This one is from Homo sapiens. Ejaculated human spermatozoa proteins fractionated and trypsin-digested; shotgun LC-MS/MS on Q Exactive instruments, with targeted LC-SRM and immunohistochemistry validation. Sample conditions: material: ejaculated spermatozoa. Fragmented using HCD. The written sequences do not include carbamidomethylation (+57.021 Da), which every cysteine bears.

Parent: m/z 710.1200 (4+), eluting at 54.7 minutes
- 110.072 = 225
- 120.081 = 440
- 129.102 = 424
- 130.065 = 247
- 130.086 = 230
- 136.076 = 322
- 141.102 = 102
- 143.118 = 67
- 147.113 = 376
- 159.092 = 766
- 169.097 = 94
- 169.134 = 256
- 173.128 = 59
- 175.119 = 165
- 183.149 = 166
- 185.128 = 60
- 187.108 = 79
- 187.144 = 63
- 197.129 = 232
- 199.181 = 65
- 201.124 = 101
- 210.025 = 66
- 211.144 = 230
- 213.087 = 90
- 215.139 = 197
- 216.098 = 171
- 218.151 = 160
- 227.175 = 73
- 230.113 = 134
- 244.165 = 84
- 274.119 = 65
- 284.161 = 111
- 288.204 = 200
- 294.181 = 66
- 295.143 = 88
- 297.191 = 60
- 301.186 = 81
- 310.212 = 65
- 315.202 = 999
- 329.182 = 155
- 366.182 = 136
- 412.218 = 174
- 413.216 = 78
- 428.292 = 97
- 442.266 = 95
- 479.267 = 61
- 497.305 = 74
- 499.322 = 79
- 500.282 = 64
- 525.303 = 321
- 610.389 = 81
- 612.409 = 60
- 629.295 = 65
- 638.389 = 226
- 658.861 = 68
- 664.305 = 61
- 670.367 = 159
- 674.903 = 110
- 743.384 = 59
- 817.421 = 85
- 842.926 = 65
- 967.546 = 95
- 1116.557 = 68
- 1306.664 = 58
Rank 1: IPVSGALLTDWSDDTM[+15.9949]KELHLAIPAK [0.90]
Modified residues: oxidation on M16 | Elemental formula: C127H205N31O40S | Theoretical neutral mass: 2836.4681 Da | Intensity explained: 67% | Organism: Homo sapiens | Measured neutral mass: 2836.451 Da
Ion assignments: 110.072 is Imm-H, 129.102 is y1-H2O, 130.086 is y1-NH3, 141.102 is internal PA-CO, 147.113 is y1, 159.092 is Imm-W, 169.097 is internal PA, 169.134 is internal PV-CO, 183.149 is a2, 185.128 is internal AL, 187.108 is internal VS, 187.144 is internal LT-CO, 197.129 is internal PV, 199.181 is internal LL-CO, 201.124 is y2-NH3, 211.144 is b2, 215.139 is internal LT, 216.098 is internal SGA, 218.151 is y2, 227.175 is internal LL, 274.119 is internal WS, 284.161 is internal PVS, 297.191 is y3-H2O, 310.212 is b3, 315.202 is y3, 329.182 is internal SGAL, 412.218 is internal PVSGA, 428.292 is y4, 497.305 is a6, 499.322 is y5, 525.303 is b6, 610.389 is a7, 612.409 is y6, 638.389 is b7, 842.926 is y15(2+), 967.546 is b10